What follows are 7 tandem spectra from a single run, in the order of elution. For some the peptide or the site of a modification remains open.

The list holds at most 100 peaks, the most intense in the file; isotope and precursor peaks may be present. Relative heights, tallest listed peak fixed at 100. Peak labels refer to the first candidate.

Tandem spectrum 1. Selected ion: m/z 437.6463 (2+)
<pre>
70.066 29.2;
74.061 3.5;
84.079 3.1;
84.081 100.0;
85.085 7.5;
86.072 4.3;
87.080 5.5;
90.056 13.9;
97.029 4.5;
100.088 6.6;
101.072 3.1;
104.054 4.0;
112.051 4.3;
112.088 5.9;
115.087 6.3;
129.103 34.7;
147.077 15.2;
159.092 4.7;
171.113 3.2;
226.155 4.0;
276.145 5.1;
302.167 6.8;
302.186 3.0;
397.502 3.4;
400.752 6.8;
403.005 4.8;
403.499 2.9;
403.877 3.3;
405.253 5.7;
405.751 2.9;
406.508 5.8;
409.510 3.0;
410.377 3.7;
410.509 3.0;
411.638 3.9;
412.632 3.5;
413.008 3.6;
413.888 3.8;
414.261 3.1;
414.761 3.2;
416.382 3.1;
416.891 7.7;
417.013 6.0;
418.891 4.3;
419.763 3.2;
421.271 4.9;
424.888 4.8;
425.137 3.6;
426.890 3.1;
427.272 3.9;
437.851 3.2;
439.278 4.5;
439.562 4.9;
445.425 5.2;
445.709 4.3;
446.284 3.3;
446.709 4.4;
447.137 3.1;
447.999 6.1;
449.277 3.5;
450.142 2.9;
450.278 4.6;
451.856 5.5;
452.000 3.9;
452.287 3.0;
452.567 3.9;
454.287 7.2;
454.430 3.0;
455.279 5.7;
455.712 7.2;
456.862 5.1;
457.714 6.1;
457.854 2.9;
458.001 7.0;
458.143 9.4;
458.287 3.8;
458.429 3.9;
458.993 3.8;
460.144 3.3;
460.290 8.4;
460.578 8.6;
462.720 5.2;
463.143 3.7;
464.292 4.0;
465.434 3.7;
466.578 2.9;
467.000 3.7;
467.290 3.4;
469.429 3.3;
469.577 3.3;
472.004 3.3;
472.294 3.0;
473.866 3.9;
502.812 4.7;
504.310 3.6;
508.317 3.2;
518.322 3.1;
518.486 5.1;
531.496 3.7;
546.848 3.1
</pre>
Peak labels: no ion series assigned
Proposed peptide: no confident match

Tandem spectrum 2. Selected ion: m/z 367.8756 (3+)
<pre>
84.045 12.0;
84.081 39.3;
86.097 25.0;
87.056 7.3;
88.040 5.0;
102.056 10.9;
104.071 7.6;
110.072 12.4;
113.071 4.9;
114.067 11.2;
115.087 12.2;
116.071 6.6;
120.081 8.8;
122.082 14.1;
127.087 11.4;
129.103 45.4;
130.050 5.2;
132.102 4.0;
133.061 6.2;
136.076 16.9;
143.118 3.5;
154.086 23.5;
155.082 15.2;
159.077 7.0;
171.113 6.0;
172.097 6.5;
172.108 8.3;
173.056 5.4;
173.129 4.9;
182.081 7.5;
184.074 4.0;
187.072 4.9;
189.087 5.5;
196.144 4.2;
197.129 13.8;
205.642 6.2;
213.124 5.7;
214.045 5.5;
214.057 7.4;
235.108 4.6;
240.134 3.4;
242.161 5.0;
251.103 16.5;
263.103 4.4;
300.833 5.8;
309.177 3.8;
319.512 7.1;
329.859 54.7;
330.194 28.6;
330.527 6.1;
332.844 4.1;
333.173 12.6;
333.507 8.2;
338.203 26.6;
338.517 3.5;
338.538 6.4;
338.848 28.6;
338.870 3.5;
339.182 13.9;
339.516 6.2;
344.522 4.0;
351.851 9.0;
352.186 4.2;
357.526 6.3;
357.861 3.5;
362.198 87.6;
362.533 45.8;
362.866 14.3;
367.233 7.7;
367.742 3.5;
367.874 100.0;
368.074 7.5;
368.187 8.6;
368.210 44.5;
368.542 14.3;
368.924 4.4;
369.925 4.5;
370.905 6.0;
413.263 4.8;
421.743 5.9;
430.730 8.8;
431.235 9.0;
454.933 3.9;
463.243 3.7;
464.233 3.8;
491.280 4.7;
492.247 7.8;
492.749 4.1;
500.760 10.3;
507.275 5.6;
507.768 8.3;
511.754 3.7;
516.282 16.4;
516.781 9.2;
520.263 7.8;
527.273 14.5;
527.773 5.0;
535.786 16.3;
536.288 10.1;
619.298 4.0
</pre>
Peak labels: no ion series assigned
Proposed peptide: unidentified

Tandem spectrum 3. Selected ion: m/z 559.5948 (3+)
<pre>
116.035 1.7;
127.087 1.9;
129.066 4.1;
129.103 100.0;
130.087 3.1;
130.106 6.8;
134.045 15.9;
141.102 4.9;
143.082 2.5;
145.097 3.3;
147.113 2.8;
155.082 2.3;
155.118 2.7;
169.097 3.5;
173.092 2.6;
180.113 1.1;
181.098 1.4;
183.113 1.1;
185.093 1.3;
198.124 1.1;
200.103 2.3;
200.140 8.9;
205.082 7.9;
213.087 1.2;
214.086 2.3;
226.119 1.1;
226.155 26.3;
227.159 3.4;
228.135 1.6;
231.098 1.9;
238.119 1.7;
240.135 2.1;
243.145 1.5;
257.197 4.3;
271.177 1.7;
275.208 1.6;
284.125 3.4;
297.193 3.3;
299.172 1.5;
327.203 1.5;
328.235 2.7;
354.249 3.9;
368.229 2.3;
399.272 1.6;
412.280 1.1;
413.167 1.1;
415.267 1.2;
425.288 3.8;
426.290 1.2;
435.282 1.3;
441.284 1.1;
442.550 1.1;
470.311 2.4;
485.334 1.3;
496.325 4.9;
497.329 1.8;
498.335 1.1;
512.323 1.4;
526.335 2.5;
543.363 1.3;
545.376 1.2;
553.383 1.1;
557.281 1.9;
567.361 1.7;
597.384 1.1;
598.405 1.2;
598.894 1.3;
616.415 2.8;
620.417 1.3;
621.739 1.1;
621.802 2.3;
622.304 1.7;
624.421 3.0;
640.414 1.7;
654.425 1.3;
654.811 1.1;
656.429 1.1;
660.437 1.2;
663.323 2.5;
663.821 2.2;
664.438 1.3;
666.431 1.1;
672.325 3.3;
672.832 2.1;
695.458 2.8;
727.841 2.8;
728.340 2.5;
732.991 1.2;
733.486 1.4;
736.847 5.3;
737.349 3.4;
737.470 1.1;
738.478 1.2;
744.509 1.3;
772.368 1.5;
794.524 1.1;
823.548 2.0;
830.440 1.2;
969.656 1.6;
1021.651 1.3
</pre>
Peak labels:
m/z 134.045: y1
m/z 205.082: y2
m/z 243.145: b2
m/z 830.440: b7
m/z 557.281: b10^2+
m/z 621.802: b11^2+
m/z 672.325: b12^2+
m/z 736.847: b13^2+
m/z 772.368: b14^2+
m/z 116.035: y1-H2O
m/z 226.119: b2-NH3
m/z 663.323: b12-H2O^2+
m/z 727.841: b13-H2O^2+
m/z 622.304: b11^2+ iso1
m/z 663.821: b12-H2O^2+ iso1
m/z 672.832: b12^2+ iso1
m/z 728.340: b13-H2O^2+ iso1
m/z 737.349: b13^2+ iso1
Proposed peptide: KNKESKDPADETEAD - probable, 90%
PTMs: none
Molecular formula: C67H109N19O31
Monoisotopic mass: 1675.7537 Da
Protein's organism: Homo sapiens
Order not fixed by the main ion series: K1-N2, K3-D7, P8-D10

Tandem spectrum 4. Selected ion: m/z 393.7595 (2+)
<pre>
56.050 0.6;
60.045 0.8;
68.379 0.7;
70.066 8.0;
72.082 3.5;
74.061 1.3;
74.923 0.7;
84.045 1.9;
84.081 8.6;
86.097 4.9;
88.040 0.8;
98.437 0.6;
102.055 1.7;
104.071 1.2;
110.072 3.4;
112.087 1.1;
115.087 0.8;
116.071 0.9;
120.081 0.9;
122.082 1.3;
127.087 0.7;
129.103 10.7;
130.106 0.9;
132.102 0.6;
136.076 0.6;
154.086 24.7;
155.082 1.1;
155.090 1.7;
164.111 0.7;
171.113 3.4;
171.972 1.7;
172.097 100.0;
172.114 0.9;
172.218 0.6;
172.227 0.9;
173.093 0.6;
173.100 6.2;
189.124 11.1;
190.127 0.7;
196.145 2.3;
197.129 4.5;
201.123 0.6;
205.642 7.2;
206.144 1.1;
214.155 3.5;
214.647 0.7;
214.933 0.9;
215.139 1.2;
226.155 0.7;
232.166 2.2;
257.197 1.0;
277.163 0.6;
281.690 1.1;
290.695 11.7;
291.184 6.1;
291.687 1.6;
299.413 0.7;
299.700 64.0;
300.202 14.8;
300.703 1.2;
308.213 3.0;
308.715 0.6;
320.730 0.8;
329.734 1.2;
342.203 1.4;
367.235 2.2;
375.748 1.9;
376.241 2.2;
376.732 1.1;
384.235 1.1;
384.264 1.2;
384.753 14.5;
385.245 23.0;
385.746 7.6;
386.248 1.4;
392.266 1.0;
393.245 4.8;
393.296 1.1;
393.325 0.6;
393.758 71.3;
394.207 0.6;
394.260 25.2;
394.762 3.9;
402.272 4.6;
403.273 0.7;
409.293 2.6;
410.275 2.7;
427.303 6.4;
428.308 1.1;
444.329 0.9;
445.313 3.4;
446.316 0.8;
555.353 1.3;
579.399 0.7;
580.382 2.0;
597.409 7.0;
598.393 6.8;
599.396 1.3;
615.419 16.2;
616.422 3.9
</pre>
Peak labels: no ion series assigned
Proposed peptide: unknown

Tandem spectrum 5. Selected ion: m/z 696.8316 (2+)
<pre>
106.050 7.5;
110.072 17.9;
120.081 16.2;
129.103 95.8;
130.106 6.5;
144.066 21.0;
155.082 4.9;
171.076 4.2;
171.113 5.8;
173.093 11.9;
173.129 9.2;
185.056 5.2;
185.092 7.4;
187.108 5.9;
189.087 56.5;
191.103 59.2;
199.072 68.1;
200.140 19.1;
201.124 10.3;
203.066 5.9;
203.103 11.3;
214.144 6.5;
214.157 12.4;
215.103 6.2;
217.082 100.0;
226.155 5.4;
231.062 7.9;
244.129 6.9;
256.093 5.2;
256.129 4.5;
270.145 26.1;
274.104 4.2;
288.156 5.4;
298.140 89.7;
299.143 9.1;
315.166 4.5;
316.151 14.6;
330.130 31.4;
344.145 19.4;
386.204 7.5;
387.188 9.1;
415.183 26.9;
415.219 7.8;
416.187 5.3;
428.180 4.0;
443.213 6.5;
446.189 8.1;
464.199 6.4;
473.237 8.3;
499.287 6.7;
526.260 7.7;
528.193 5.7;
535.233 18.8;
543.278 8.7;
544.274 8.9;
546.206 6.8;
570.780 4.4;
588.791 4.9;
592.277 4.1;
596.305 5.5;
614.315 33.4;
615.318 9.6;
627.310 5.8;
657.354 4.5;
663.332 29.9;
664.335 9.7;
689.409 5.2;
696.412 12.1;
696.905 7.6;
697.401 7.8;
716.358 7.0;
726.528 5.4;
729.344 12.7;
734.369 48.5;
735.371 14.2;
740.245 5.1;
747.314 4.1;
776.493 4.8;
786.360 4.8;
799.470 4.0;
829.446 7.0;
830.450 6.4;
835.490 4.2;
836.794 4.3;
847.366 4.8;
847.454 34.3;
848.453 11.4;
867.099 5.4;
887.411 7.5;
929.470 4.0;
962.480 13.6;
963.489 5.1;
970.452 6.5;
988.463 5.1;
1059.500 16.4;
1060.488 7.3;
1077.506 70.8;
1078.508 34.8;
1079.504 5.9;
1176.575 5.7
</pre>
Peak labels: no ion series assigned
Proposed peptide: no reliable match

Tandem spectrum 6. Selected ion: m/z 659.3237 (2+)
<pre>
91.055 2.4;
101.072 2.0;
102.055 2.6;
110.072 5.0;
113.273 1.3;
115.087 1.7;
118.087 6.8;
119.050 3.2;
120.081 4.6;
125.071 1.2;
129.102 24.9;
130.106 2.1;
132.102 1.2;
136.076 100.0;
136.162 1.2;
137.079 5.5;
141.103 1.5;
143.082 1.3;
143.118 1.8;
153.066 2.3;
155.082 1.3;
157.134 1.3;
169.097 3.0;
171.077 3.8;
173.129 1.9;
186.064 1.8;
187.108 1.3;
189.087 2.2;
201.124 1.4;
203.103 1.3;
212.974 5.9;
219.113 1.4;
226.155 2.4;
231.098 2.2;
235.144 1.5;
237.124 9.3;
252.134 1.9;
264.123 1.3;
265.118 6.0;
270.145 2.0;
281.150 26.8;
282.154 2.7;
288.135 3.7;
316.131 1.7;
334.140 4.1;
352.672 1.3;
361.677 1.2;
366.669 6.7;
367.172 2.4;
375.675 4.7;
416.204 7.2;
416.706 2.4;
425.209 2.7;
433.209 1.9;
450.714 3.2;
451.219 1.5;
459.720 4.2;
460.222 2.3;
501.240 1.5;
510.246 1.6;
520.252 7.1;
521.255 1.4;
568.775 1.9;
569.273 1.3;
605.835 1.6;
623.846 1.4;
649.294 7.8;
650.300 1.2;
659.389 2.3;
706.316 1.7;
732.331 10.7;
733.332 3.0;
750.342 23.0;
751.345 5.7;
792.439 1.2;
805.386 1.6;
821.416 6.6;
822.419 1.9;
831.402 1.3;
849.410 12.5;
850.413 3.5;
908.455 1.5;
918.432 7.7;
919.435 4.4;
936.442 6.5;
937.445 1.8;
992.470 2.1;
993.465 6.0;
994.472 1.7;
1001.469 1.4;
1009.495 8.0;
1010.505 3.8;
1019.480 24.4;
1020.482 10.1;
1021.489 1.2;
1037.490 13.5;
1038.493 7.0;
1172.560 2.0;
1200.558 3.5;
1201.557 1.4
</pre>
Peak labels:
m/z 118.087: y1
m/z 281.150: y2
m/z 520.252: b4
m/z 649.294: b5
m/z 750.342: b6
m/z 375.675: b6^2+
m/z 849.410: b7
m/z 425.209: b7^2+
m/z 936.442: b8
m/z 1037.490: b9
m/z 1200.558: b10
m/z 451.219: y4-H2O
m/z 732.331: b6-H2O
m/z 366.669: b6-H2O^2+
m/z 831.402: b7-H2O
m/z 416.204: b7-H2O^2+
m/z 918.432: b8-H2O
m/z 459.720: b8-H2O^2+
m/z 1019.480: b9-H2O
m/z 510.246: b9-H2O^2+
m/z 821.416: a7
m/z 1009.495: a9
m/z 1172.560: a10
m/z 169.097: internal VS-H2O
m/z 171.077: internal ST-H2O
m/z 173.129: internal TV-CO
m/z 187.108: internal VS
m/z 189.087: internal ST
m/z 201.124: internal TV
m/z 203.103: internal ET-CO
m/z 231.098: internal ET
m/z 237.124: internal TY-CO
m/z 265.118: internal TY
m/z 102.055: imm(E)
m/z 120.081: imm(F)
m/z 136.076: imm(Y)
m/z 137.079: imm(Y) iso1
m/z 282.154: y2 iso1
m/z 367.172: b6-H2O^2+ iso1
m/z 416.706: b7-H2O^2+ iso1
m/z 460.222: b8-H2O^2+ iso1
m/z 521.255: b4 iso1
m/z 650.300: b5 iso1
m/z 733.332: b6-H2O iso1
m/z 751.345: b6 iso1
m/z 822.419: a7 iso1
m/z 850.413: b7 iso1
m/z 919.435: b8-H2O iso1
m/z 937.445: b8 iso1
m/z 1010.505: a9 iso1
m/z 1020.482: b9-H2O iso1
m/z 1021.489: b9-H2O iso2
m/z 1038.493: b9 iso1
m/z 1201.557: b10 iso1
Proposed peptide: RTFDETVSTYV - probable, 95%
PTMs: none
Molecular formula: C58H88N14O21
Monoisotopic mass: 1316.6248 Da
Protein's organism: Homo sapiens
Order not fixed by the main ion series: R1-D4

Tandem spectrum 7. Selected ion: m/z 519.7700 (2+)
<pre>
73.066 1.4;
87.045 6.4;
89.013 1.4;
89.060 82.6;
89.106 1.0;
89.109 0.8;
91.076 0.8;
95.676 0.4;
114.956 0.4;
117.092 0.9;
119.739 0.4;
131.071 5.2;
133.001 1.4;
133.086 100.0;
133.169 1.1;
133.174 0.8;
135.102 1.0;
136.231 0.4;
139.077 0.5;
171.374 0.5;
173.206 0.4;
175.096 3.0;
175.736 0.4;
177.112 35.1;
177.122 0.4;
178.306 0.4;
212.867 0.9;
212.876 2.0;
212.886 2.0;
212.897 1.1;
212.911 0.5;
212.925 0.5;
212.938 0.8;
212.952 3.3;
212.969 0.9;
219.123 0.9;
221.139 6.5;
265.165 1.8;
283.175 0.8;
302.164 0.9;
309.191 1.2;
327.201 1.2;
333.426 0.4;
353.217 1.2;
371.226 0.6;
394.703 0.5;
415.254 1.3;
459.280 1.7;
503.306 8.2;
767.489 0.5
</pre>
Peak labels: no ion series assigned
Proposed peptide: not identified

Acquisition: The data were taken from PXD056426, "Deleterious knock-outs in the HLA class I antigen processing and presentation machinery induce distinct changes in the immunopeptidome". The specimen is from Homo sapiens. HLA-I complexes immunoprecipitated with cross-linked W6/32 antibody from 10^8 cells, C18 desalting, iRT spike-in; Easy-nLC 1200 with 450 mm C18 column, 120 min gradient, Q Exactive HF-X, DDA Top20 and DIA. The sample: strain: HAP1; material: cultured cells; extract: HLA class I immunopeptides (W6/32 immunoprecipitation). The analysis was done without digesting the sample with a protease. Frag. method: HCD.